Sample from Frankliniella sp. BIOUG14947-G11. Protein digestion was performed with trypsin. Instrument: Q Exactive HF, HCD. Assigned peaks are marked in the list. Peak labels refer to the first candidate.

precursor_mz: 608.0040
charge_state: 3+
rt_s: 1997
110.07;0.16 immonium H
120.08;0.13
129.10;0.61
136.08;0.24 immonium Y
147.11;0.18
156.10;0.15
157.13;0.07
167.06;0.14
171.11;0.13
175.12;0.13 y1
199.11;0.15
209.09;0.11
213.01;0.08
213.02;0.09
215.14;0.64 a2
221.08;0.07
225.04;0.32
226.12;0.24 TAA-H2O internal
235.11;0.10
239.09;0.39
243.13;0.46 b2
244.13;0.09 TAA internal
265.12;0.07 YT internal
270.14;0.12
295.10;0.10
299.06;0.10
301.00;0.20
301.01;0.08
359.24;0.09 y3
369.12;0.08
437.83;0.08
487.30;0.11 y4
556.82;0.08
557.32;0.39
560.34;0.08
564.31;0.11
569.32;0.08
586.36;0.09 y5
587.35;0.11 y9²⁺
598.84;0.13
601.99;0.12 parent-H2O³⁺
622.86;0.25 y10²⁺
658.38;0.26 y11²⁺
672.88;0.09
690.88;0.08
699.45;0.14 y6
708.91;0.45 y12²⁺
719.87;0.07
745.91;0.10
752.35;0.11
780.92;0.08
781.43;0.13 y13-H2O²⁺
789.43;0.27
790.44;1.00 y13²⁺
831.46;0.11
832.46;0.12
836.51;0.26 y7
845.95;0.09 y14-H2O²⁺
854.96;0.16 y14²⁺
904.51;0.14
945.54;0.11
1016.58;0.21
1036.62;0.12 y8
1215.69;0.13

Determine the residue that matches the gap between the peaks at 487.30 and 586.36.
A gap of 99.06 fits valine (V), residue mass 99.07.

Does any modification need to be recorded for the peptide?
Yes, it has lactylation on K8.

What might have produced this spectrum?
LEYTAAHK[+72.0211]HLVQALR 90%

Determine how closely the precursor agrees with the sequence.
Calculated m/z: 608.0038; error: +0.2 ppm.

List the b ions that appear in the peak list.
b2.

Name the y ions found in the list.
y1, y3, y4, y5, y6, y7, y8, y9, y10, y11, y12, y13 and y14.